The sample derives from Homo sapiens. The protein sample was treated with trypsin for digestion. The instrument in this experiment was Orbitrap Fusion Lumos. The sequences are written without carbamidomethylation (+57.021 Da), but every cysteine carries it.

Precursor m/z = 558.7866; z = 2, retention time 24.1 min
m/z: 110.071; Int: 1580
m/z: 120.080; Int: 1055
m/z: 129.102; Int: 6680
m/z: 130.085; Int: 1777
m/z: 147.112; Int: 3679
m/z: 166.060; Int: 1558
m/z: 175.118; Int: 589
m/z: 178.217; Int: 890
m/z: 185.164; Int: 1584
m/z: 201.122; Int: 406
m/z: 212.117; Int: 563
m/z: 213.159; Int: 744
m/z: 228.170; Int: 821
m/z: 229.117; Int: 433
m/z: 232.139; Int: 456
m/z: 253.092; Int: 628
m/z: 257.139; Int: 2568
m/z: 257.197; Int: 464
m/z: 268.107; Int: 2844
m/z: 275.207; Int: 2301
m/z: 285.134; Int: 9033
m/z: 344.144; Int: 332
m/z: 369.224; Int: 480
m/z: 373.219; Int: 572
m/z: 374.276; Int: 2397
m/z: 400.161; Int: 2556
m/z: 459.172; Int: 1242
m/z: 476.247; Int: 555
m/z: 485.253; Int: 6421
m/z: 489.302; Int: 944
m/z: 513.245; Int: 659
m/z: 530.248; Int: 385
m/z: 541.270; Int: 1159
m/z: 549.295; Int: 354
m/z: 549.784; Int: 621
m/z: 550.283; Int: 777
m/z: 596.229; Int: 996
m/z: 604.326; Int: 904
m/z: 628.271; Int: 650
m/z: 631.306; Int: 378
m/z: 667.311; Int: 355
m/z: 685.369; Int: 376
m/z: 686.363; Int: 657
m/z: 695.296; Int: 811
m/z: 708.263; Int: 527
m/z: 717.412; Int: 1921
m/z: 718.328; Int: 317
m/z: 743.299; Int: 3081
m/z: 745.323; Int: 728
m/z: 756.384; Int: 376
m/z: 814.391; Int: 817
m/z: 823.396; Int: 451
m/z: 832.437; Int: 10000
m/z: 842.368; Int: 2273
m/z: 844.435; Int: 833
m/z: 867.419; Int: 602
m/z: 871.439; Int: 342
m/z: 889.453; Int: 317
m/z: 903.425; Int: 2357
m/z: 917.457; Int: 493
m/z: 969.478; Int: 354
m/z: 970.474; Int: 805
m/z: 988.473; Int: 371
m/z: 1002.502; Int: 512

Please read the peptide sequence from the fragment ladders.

Precursor record: m/z 558.7866 | charge 2+ | neutral mass 1115.559 Da.

In the y series, reading runs from the C-terminus and begins at water plus a proton (19.018):
y1 147.112: +128.094 = K
y2 275.207: +128.095 = K
y3 374.276: +99.069 = V
y4 489.302: +115.026 = D
y5 604.326: +115.024 = D
y6 717.412: +113.086 = L/I
y7 832.437: +115.025 = D
From the last y ion to the whole peptide (MH+): 284.13 = maybe F + H; order not shown

b series, reading in from the N-terminus, initial value a proton (1.007):
b2 285.134: +284.127 = maybe F + H; order not shown
b3 400.161: +115.027 = D
b4 513.245: +113.084 = L/I
b5 628.271: +115.026 = D
b6 743.299: +115.028 = D
b7 842.368: +99.069 = V
From the last b ion to the whole peptide (MH+, less water): 256.19 = possibly K + K

Combined: <gap 284.127>DLDDVKK. These steps give only the mass of each gap. Leu and Ile weigh the same, so both are written L.

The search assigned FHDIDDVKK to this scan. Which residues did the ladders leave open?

284.127 Da is FH, whose residues add up to 284.127.
Peptide mass: 1115.561 Da (calculated).

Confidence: near certain, 99%
Fragment assignments: y7 832.437; b2 285.134; y1-H2O 129.102; y8++ 485.253; y1 147.112; b6 743.299; a2 257.139; b3 400.161; y3 374.276; y2 275.207; b7 842.368; y6 717.412; y1-NH3 130.085; immonium H 110.071; int. DIDD 459.172; immonium F 120.080; y4 489.302; y5 604.326; int. VK 228.170; precursor-H2O++ M+1 550.283; b4 513.245; b5 628.271; int. HD 253.092; precursor-H2O++ 549.784; y8-H2O++ 476.247; y2-H2O 257.197; int. DI 229.117; int. DI-CO 201.122; int. DID 344.144